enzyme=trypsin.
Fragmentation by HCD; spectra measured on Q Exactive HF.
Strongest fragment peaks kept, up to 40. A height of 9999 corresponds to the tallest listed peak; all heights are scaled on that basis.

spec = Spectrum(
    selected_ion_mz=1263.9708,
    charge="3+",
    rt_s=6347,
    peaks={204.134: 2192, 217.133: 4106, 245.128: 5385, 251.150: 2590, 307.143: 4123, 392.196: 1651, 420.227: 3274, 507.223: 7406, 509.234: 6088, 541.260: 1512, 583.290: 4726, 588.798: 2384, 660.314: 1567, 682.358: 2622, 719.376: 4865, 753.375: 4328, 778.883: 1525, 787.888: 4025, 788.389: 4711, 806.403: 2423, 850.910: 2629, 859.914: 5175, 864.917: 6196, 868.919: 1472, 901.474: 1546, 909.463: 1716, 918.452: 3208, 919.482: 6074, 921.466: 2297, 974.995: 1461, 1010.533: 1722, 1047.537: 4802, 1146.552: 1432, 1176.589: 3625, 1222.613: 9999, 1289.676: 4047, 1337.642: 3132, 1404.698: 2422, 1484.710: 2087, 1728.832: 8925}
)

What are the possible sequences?
HLEEPLSLQELDTSSGVLLPFFDPDTNIVYLCGK [very high, 99%]

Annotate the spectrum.
y2 204.134
int PF-CO 217.133
int PF 245.128
b2 251.150
y3 307.143
int PFF 392.196
y4 420.227
int PFFD 507.223
b4 509.234
int PDTNI 541.260
y5 583.290
b10²⁺ 588.798
y12-H2O²⁺ 660.314
y6 682.358
b6 719.376
b13²⁺ 753.375
b14-H2O²⁺ 787.888
b7-H2O 788.389
b7 806.403
b16-H2O²⁺ 859.914
y15²⁺ 864.917
b16²⁺ 868.919
b8-H2O 901.474
b17²⁺ 918.452
b8 919.482
y16²⁺ 921.466
b18²⁺ 974.995
y9 1010.533
b9 1047.537
b10 1176.589
y11 1222.613
b11 1289.676
y12 1337.642
b12 1404.698
y13 1484.710
y15 1728.832

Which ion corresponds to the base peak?
Identity of m/z 1222.613: y11 - the last 11 residues (PDTNIVYLCGK), charge 1+.

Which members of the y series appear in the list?
y2, y3, y4, y5, y6, y9, y11, y12, y13, y15 and y16.